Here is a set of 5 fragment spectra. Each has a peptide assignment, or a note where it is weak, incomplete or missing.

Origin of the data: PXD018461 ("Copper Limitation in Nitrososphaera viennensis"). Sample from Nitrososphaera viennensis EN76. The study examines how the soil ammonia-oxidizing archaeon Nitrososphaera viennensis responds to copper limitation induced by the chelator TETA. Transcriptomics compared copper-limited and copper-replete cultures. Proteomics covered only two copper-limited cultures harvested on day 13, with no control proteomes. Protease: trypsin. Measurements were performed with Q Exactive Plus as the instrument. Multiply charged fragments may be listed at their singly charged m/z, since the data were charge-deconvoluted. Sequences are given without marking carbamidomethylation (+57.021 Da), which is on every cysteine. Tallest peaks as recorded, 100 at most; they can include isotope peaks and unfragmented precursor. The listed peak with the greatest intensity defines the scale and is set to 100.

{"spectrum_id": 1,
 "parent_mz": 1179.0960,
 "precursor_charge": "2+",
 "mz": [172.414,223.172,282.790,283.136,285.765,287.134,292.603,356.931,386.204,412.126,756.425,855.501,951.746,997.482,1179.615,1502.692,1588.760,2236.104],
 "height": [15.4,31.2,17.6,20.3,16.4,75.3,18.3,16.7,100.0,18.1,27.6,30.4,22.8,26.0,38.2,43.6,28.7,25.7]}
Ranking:
#1 SAQVLKEVSFAEAMEMALFGAK (low)
Precursor neutral mass: 2356.177 Da
Ions assigned:
mz,ion
386.204,b4
287.134,b3
1502.692,y14
855.501,b8
756.425,b7
997.482,y9

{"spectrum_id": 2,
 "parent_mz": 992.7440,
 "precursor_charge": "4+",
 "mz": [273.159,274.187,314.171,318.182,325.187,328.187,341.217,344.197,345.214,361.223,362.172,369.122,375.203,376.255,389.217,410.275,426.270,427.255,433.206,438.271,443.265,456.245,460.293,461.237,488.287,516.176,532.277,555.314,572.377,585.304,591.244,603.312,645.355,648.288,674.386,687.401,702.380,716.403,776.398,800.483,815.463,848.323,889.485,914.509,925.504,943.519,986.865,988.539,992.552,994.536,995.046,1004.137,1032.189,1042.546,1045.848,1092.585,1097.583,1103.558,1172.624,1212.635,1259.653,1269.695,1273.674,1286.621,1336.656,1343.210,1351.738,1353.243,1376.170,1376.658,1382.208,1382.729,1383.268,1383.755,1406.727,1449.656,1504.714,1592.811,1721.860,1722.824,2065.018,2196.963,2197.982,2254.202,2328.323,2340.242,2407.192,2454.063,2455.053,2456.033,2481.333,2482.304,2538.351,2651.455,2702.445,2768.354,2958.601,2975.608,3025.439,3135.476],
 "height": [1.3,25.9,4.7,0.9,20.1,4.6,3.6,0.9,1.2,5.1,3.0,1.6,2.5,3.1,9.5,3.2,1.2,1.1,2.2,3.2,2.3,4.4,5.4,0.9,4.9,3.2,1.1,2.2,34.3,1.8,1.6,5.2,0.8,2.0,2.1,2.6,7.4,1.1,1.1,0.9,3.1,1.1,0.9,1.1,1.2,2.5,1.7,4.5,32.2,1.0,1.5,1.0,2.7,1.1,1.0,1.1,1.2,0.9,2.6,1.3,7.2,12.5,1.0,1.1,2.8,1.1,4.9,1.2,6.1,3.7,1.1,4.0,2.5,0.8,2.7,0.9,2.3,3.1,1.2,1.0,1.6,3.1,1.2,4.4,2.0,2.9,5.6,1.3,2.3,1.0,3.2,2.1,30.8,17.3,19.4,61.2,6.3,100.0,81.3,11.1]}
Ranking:
#1 GLAFVDVLQPCPTYNDINTKEWFSGSNNIDPVTKK (high)
Cleavages seen: 18 of 34
Precursor neutral mass: 3966.947 Da
Ions assigned:
mz,ion
3025.439,y26
2768.354,y24
572.377,y5
3135.476,y27-H2O
389.217,b4
702.380,b7
1259.653,y12
1376.170,y24-NH3++
2407.192,y21
460.293,a5
603.312,b6
361.223,a4
488.287,b5
314.171,int(VDV)
328.187,int(DVL)
456.245,int(DVLQ)
341.217,int(VLQ)
438.271,int(VLQP)
1592.811,y14
815.463,b8
376.255,y3
362.172,int(FVD)
1406.727,y13
1172.624,y11
687.401,y6
943.519,b9
1504.714,y26-NH3++
433.206,int(AFVD)
674.386,a7
585.304,b6-H2O
2065.018,y18
591.244,int(PTYND)
1097.583,y10-H2O
426.270,int(PVTK)
925.504,b9-H2O
1721.860,y15
427.255,int(VDVL)
461.237,int(FVDV)
318.182,int(AFV)
800.483,y7

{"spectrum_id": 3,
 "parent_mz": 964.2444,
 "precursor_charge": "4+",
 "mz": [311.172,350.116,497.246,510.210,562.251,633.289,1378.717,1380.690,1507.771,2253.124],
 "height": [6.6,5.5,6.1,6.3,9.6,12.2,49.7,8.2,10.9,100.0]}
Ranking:
#1 SIPNVWTIGSSFALQPTEAYAIEPFATTKDGMGVVR (low)
Precursor neutral mass: 3852.948 Da
Ions assigned:
mz,ion
2253.124,y21
1378.717,y13
633.289,int(PTEAYA)
1507.771,y14
562.251,int(PTEAY)
311.172,int(PNV)

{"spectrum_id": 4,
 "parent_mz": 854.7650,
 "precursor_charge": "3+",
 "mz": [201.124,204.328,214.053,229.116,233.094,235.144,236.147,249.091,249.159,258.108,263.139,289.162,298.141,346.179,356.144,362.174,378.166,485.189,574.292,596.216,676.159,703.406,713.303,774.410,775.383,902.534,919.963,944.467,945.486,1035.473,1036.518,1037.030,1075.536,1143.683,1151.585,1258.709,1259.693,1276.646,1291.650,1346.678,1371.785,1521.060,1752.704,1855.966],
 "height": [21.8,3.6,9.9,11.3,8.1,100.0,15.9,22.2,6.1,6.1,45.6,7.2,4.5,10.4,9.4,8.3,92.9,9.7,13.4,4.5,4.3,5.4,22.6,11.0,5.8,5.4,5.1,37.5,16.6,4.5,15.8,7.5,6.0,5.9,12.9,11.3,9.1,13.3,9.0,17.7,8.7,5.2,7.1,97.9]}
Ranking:
#1 YVDISEPEEEIDIQKALNELSK (fairly high)
Cleavages seen: 9 of 21
Precursor neutral mass: 2561.273 Da
Ions assigned:
mz,ion
235.144,a2
1855.966,y16
378.166,b3
263.139,b2
713.303,int(PEEEID)
201.124,int(IS)
236.147,a2 iso1
1036.518,y18++
1258.709,y11
229.116,int(DI)
485.189,int(EPEE)
356.144,int(EPE)
1371.785,y12
1143.683,y10
703.406,y6
902.534,y8
919.963,y16-NH3++

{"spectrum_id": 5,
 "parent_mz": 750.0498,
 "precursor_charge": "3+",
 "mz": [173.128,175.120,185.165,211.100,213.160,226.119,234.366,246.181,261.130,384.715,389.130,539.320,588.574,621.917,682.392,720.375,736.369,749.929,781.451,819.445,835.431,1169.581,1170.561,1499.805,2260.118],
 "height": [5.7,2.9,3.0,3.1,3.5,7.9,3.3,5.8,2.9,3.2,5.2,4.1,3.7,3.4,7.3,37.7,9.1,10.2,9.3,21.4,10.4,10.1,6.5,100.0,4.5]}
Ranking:
#1 KNPQTLVTGDDM[+15.9949]LVTNAGMVK (fairly high)
Cleavages seen: 6 of 20
Precursor neutral mass: 2247.128 Da
Ions assigned:
mz,ion
720.375,y7
819.445,y8
1169.581,b11
781.451,b7
226.119,b2-NH3
682.392,b6
246.181,y2
389.130,int(TGDD)
539.320,int(PQTLV)